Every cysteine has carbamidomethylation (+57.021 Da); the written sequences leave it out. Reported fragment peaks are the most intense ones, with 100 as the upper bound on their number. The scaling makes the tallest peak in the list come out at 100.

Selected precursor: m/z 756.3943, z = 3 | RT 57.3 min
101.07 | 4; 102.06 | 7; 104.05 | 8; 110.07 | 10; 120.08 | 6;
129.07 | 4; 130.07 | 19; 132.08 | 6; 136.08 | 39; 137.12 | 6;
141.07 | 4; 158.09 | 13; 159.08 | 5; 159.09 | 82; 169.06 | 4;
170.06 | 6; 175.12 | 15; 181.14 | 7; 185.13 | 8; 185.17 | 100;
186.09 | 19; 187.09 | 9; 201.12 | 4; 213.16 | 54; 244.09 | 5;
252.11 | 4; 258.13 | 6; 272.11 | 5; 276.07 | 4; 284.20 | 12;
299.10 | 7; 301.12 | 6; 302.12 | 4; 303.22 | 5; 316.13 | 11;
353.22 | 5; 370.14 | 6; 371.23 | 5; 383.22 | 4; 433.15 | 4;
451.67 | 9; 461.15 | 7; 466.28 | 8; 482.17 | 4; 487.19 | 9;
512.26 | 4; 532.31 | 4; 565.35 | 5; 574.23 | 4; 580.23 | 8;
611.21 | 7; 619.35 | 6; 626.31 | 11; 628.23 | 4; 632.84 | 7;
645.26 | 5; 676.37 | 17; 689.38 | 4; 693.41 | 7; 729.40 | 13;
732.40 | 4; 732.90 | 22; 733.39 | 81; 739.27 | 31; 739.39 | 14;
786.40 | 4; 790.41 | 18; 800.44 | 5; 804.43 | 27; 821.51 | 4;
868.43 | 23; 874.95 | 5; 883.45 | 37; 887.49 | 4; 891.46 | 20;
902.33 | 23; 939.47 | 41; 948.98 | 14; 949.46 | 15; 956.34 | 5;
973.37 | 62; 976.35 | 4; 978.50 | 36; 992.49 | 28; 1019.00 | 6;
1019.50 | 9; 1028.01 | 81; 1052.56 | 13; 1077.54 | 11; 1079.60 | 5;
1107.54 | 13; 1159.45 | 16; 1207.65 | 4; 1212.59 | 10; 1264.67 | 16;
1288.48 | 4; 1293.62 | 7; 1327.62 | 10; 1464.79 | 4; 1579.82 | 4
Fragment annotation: 175.12: y1 +R, 303.22: y2 +K, 466.28: y3 +Y, 565.35: y4 +V, 693.41: y5 +Q, 821.51: y6 +K, 1207.65: y9 +EEQ, 1264.67: y10 +G, 632.84: y10^2, 689.38: y11^2 +L, 1464.79: y12 +S, 732.90: y12^2, 1579.82: y13 +D, 790.41: y13^2, 883.45: y14^2 +W, 948.98: y15^2 +M, 992.49: y16^2 +S, 1028.01: y17^2 +A, 1077.54: y18^2 +V, 213.16: b2 +IV, 284.20: b3 +A, 371.23: b4 +S, 158.09: y1-NH3, 874.95: y14-NH3^2, 1019.00: y17-H2O^2, 1019.50: y17-NH3^2, 353.22: b4-H2O, 185.17: a2, 141.07: int(AS-H2O), 159.08: int(AS), 201.12: int(SL), 302.12: int(WD), 433.15: int(MWD), 101.07: Q immonium, 102.06: E immonium, 104.05: M immonium, 136.08: Y immonium, 159.09: W immonium
What it could be:
1. IVASMWDSLGEEQKQVYKR 0.99
Share of listed intensity explained: 47%
Measured neutral mass: 2266.161 Da

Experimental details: The sample analysed here came from Homo sapiens. The sample: extract: whole proteome; method: triplex SILAC (light/medium/heavy), basic reversed-phase fractionation, Q Exactive; silac mix: light DMSO, medium lenalidomide 1 uM, heavy lenalidomide 10 uM; fraction: 19. Digested with trypsin. Fragmentation used: HCD.